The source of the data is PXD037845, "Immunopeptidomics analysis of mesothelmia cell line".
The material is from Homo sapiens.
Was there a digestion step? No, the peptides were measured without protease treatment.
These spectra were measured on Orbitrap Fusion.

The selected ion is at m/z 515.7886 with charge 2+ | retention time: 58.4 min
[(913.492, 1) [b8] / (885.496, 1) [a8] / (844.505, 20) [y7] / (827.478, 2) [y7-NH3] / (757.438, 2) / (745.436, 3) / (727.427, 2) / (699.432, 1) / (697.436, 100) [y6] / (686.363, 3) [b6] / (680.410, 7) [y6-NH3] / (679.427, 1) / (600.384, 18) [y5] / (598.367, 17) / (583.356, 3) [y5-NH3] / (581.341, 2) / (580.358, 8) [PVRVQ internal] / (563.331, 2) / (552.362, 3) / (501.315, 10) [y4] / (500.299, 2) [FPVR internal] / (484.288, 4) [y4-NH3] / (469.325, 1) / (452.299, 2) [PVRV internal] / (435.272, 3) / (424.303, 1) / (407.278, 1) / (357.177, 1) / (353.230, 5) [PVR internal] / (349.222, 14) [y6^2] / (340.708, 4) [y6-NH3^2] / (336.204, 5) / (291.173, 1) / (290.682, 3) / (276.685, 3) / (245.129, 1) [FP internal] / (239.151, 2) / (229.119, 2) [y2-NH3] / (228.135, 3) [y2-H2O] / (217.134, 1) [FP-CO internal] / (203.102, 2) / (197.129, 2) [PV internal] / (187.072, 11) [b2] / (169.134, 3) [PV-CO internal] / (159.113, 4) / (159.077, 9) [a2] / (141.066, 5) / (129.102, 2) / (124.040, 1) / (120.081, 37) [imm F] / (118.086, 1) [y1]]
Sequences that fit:
1) GEFPVRVQV [high]
Mass error: +1.9 ppm | Share of listed intensity explained: 80% | Backbone bonds with an ion: 6 of 8 | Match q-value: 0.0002 | Taxon: Homo sapiens | Measured neutral mass: 1029.563 Da